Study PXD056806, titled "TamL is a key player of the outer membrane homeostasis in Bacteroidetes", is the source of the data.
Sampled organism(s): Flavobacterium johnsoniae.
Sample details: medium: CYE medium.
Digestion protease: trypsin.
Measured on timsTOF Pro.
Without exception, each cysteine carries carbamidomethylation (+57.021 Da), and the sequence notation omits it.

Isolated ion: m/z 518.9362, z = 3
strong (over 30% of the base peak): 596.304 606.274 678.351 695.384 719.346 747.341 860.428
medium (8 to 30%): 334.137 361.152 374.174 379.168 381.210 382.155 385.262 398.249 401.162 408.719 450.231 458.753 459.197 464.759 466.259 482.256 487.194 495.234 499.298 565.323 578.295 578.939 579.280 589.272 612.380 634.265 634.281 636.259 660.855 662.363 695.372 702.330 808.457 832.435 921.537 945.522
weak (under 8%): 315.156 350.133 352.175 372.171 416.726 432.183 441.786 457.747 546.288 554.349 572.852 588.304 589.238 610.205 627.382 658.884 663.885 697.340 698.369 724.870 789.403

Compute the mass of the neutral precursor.
The m/z less the proton mass (1.00728), all multiplied by 3, is 1553.787 Da.

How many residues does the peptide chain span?
The peptide has 13 residues.

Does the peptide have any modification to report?
Modifications to report: none.

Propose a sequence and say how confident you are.
AYDHFLLVNTYAK
Conf.: near certain, 99%

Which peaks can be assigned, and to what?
[(350.13, "b3+"), (374.17, "b6++"), (381.21, "y3+"), (459.20, "a4+"), (482.26, "y4+"), (487.19, "b4+"), (578.30, "y5-H2O+"), (579.28, "y5-NH3+"), (596.30, "y5+"), (634.27, "b5+"), (660.86, "y11++"), (678.35, "y6-NH3+"), (695.37, "y6+"), (719.35, "a6+"), (747.34, "b6+"), (808.46, "y7+"), (832.44, "a7+"), (860.43, "b7+"), (921.54, "y8+")]

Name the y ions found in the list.
y3, y4, y5, y6, y7, y8 and y11.

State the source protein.
RagB/SusD domain protein (Fjoh_3801, A5FDB1), residues 138 to 150.

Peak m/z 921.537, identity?
The signal at m/z 921.537 corresponds to y8+, namely the last 8 residues (LLVNTYAK), charge 1+.